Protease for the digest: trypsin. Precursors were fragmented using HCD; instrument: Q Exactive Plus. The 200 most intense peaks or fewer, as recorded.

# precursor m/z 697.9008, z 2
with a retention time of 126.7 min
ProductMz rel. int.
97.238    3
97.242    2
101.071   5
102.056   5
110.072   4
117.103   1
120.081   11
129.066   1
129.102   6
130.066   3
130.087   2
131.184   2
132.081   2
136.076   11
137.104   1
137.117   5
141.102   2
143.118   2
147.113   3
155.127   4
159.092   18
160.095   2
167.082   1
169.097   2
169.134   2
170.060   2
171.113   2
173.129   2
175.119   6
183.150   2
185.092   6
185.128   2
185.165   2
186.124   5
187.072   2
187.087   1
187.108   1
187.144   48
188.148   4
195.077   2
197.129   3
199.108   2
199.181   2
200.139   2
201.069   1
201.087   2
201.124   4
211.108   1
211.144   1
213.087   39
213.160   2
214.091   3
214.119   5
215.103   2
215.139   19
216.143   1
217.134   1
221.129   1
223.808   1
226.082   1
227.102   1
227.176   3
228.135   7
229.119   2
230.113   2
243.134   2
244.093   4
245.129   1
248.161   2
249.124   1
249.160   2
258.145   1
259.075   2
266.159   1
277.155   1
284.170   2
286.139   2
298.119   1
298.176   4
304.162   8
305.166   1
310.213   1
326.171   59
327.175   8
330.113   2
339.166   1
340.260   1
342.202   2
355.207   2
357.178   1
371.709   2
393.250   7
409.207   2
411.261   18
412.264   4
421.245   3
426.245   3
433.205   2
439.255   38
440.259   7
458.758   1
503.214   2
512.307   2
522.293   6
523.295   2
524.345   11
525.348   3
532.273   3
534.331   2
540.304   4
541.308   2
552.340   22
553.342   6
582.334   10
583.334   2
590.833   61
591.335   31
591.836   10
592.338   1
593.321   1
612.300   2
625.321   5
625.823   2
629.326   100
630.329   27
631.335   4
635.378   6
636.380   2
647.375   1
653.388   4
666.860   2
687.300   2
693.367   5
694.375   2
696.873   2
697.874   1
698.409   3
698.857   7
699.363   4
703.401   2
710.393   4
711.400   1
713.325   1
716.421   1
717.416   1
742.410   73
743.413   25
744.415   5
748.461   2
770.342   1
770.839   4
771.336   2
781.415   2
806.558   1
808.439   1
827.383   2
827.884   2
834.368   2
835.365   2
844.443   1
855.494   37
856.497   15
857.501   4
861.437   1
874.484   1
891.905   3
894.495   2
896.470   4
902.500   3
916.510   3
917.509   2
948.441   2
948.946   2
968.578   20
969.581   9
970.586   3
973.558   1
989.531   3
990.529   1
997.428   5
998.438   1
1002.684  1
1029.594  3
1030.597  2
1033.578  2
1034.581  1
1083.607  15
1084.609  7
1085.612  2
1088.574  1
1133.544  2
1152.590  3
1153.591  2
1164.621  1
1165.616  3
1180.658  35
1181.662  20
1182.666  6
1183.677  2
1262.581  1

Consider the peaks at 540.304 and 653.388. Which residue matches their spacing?
Gap: 113.084 | Match: leucine or isoleucine (L/I) | Residue mass: 113.084

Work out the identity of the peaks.
y1 +R 175.119; y2 +E 304.162; y3 +E 433.205; y4 +V 532.273; y5 +P 629.326; y6 +L 742.410; y6 2+ 371.709; y7 +I 855.494; y8 +L 968.578; y9 +D 1083.607; y10 +P 1180.658; y10 2+ 590.833; y11 2+ +L 647.375; b2 +TL 215.139; b5 +PDL 540.304; b6 +I 653.388; y5-NH3 612.300; b2-H2O 197.129; b4-H2O 409.207; b5-H2O 522.293; b6-H2O 635.378; b7-H2O 748.461; a2 187.144; a5 512.307; LP-CO internal 183.150; PD-CO internal 185.092; LI-CO internal 199.181; DL-CO internal 201.124; LP internal 211.144; PD internal 213.087; LI internal 227.176; DL internal 229.119; LPV internal 310.213; LPD internal 326.171; LIL internal 340.260; DLI internal 342.202; LPDL internal 439.255; PDLIL internal 552.340; E immonium 102.056; a2 iso1 188.148; PD internal iso1 214.091; b2 iso1 216.143; y2 iso1 305.166; LPD internal iso1 327.175; LPDL internal iso1 440.259; b5-H2O iso1 523.295; b5 iso1 541.308; PDLIL internal iso1 553.342; y10 2+ iso1 591.335; y10 2+ iso2 591.836; y10 2+ iso3 592.338; y5 iso1 630.329; y5 iso2 631.335; b6-H2O iso1 636.380; y6 iso1 743.413; y6 iso2 744.415; y7 iso1 856.497; y7 iso2 857.501; y8 iso1 969.581; y8 iso2 970.586; y9 iso1 1084.609; y9 iso2 1085.612; y10 iso1 1181.662; y10 iso2 1182.666; y10 iso3 1183.677

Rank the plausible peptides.
1. TLPDLILPVEER 0.99